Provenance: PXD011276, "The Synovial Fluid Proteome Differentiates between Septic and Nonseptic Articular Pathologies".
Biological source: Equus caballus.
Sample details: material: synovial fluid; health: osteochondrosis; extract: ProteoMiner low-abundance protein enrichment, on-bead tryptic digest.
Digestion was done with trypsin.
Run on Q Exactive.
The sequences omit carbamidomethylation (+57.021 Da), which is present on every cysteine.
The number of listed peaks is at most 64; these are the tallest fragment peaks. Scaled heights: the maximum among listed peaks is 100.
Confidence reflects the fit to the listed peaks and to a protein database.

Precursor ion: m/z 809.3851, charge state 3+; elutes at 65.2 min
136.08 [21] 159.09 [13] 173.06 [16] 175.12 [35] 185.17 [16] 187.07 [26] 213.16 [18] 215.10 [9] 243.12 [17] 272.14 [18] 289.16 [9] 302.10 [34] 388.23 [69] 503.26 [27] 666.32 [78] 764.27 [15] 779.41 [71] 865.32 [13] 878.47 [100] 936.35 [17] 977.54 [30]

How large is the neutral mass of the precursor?
Neutral mass = 3 × (m/z − 1.00728) = 2425.133 Da.

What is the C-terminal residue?
That is arginine (R).

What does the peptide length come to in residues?
Its length is 21 residues.

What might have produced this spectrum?
1) CSNCLETAVDGELVVLYDVNR - 0.99

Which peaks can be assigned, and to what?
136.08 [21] [imm. Y] 159.09 [13] [none] 173.06 [16] [internal DG] 175.12 [35] [y1] 185.17 [16] [internal LV-28] 187.07 [26] [internal GE] 213.16 [18] [internal LV] 215.10 [9] [internal VD] 243.12 [17] [none] 272.14 [18] [y2-17] 289.16 [9] [y2] 302.10 [34] [internal DGE] 388.23 [69] [y3] 503.26 [27] [y4] 666.32 [78] [y5] 764.27 [15] [b6] 779.41 [71] [y6] 865.32 [13] [b7] 878.47 [100] [y7] 936.35 [17] [b8] 977.54 [30] [y8]

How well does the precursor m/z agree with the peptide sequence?
That is an error of +3.3 ppm, since the calculated m/z is 809.3824.